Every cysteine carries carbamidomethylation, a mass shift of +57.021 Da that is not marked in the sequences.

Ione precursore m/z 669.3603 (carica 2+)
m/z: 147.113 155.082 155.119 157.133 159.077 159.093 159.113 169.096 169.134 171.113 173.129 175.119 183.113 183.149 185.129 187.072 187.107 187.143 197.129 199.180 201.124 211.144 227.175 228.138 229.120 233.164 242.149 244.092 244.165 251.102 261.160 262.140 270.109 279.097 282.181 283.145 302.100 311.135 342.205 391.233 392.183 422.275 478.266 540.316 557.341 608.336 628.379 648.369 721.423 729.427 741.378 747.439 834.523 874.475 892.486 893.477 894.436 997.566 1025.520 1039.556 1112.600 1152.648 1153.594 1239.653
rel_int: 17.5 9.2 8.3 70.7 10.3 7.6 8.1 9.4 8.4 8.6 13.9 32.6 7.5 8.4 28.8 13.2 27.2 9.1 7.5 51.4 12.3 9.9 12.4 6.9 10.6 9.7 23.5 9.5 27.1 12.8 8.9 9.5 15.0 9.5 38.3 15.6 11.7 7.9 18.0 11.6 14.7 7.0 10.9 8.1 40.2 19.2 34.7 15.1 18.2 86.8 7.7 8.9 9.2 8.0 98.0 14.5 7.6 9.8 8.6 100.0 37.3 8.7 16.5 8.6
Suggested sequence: ALGADYVAVSFPK
Estimated confidence: firm
Modified residues: none
Chemical formula: C63H96N14O18
Theoretical neutral mass: 1336.7027 Da
Error: +2.5 ppm
Backbone bonds with an ion: 9 of 12
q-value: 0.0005
Protein's organism: Cupriavidus metallidurans
Termini: one end was not made by the enzyme
Order not shown by the fragments: A1-L2, D5-Y6, A8-V9
Identified fragments:
| m/z | ion |
|---|---|
| 892.486 | y8-H2O |
| 729.427 | y7-H2O |
| 157.133 | a2 |
| 185.129 | b2 |
| 244.165 | y2 |
| 242.149 | b3 |
| 147.113 | y1 |
| 1153.594 | y11 |
| 648.369 | y6 |
| 893.477 | y8-NH3 |
| 391.233 | y3 |
| 478.266 | y4 |
| 244.092 | GAD internal |
| 747.439 | y7 |
| 1025.520 | y9 |

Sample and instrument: Sample origin: Cupriavidus metallidurans CH34. The sample: medium: Tris-buffered mineral salt medium with sodium gluconate. Peptides were generated by digestion with trypsin. Instrument: Orbitrap Exploris 480, HCD.